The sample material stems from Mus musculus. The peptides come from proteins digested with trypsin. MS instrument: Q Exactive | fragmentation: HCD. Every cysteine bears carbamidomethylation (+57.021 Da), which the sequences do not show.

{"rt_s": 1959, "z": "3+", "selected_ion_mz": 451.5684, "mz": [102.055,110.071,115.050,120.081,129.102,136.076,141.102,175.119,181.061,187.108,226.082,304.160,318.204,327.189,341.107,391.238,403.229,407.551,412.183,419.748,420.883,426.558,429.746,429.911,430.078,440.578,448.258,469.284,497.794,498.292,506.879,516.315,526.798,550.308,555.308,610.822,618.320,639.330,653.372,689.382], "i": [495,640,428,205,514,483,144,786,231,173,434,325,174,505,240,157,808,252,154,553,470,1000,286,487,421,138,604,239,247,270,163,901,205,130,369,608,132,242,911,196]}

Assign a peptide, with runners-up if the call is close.
ENDVK(+114.04)HLVER
Probability correct: 0.99

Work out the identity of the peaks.
a1 (102.055), imm(H) (110.071), y1 (175.119), b2-H2O (226.082), y2 (304.160), y5++ (327.189), b3-H2O (341.107), y3 (403.229), y6++ (448.258), y7++ (497.794), y7++ 13C (498.292), y4 (516.315), y8++ (555.308), y5 (653.372)

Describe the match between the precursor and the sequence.
We calculate m/z 451.5688, so the error is -0.8 ppm.

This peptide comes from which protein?
Inhibitor of nuclear factor kappa-B kinase subunit beta (Ikbkb, O88351), residues 527 to 536.